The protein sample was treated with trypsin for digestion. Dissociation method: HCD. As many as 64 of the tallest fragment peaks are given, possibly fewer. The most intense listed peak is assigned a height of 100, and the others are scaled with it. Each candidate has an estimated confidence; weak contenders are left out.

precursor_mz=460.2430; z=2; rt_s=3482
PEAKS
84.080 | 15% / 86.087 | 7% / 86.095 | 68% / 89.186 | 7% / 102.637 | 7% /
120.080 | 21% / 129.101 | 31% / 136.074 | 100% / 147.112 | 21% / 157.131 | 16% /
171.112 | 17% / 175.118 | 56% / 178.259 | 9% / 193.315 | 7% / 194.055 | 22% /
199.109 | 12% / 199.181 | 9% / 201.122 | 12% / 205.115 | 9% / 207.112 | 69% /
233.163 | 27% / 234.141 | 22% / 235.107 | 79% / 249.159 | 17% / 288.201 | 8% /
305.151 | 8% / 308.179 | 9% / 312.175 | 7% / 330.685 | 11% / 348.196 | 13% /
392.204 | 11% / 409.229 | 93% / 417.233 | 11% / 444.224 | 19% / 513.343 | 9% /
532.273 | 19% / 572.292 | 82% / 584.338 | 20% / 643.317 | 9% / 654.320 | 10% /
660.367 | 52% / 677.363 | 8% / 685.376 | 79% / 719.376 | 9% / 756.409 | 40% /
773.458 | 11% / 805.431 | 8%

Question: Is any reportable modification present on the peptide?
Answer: None.

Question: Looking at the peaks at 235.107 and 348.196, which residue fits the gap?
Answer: The observed gap, 113.089, agrees with the residue mass of leucine or isoleucine (L/I), 113.084.

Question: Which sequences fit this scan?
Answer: YAIYPHR 99%

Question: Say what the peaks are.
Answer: {"86.10": "Imm-L/I", "136.07": "Imm-Y", "175.12": "y1", "207.11": "a2", "235.11": "b2", "312.18": "y2", "348.20": "b3", "392.20": "y3-NH3", "409.23": "y3", "572.29": "y4", "685.38": "y5", "756.41": "y6"}

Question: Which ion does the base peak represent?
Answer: Ion: Imm-Y. m/z: 136.074. Corresponds to the immonium ion of tyrosine.

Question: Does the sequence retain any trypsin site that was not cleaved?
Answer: The peptide contains none.

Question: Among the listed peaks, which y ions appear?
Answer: y1, y2, y3, y4, y5 and y6.

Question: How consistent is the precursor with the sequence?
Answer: Theoretical m/z 460.2429; mass error +0.3 ppm.